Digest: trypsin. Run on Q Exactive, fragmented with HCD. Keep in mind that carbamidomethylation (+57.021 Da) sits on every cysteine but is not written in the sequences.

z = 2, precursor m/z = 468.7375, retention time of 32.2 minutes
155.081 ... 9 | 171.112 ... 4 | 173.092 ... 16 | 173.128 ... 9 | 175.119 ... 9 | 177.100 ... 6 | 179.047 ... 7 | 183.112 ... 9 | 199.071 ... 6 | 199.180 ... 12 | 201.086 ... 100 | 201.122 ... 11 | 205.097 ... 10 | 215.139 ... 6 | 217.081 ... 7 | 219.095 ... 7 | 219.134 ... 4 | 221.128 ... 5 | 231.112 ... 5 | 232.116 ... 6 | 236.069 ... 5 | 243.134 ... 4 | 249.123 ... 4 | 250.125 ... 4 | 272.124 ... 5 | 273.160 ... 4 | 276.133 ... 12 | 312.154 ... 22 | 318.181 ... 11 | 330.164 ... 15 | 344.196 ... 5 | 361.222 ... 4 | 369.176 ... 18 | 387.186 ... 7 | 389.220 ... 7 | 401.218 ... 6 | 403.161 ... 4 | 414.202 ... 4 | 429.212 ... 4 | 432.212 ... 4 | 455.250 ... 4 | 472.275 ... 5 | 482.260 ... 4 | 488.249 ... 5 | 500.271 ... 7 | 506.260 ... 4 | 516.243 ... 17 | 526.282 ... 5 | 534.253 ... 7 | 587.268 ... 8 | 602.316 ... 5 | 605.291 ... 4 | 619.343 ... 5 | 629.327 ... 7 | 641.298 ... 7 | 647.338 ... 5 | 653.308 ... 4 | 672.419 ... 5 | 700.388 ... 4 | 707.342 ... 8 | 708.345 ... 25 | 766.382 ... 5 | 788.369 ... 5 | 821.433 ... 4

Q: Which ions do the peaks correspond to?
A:
  173.128 a2
  183.112 b2-H2O
  201.086 y2-H2O
  201.122 b2
  219.095 y2
  272.124 y3-H2O
  276.133 internal GFA
  312.154 b3-H2O
  318.181 internal LGF
  330.164 b3
  387.186 internal SELG
  389.220 internal LGFA
  472.275 a5
  482.260 b5-H2O
  500.271 b5
  619.343 a6
  629.327 b6-H2O
  647.338 b6

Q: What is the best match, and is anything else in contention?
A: LSELGFAEA, probability 98%